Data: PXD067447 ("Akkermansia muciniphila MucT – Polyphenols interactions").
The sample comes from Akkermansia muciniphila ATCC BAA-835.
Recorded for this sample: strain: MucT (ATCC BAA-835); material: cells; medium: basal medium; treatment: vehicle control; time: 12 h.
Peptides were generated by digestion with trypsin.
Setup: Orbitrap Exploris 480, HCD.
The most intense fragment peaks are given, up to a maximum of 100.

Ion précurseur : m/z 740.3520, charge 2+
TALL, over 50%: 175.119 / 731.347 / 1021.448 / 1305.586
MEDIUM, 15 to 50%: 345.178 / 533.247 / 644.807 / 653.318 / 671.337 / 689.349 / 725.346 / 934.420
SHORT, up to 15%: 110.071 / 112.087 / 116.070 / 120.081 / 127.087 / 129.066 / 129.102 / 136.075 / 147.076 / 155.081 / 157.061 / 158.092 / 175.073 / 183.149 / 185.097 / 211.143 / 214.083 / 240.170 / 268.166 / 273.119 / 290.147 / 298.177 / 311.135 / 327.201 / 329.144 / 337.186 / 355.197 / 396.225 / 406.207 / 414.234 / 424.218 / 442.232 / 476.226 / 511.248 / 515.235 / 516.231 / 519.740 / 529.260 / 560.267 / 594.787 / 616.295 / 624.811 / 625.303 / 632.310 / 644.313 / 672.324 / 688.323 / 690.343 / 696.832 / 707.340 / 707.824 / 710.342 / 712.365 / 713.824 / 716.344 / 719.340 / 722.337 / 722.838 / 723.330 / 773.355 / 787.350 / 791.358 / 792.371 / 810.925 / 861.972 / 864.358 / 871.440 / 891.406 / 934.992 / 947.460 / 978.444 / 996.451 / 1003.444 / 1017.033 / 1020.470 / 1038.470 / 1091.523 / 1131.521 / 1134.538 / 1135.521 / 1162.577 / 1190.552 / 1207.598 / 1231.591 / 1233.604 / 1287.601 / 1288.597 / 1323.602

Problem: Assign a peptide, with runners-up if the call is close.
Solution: SSGPISFDRGWDR, probability 0.99

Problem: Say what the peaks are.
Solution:
y1	175.119
y2	290.147
y3	476.226
y4	533.247
y5	689.349
y8	1038.470
y8++	519.740
y10++	624.811
y11++	653.318
y12++	696.832
b2	175.073
b4	329.144
b5	442.232
b6	529.260
b8	791.358
b9	947.460
b11	1190.552
b12	1305.586
y1-NH3	158.092
y2-NH3	273.119
y4-H2O	515.235
y5-H2O	671.337
y5-NH3	672.324
y6-NH3	787.350
y7-NH3	934.420
y8-H2O	1020.470
y8-NH3	1021.448
y9-NH3	1134.538
y10-NH3	1231.591
y10-NH3++	616.295
y11-NH3	1288.597
y11-H2O++	644.313
y11-NH3++	644.807
y12-NH3++	688.323
b2-H2O	157.061
b3-H2O	214.083
b4-H2O	311.135
b5-H2O	424.218
b6-H2O	511.248
b8-H2O	773.355
a2	147.076
a5	414.234
precursor-H2O++	731.347
int. GP-CO	127.087
int. GP	155.081
int. PI-CO	183.149
int. PI	211.143
int. GPI	268.166
int. PIS	298.177
int. SGPI	355.197
Imm-R-NH3	112.087
Imm-F	120.081

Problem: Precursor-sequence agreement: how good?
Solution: Since the calculated m/z is 740.3524, the error works out to -0.5 ppm.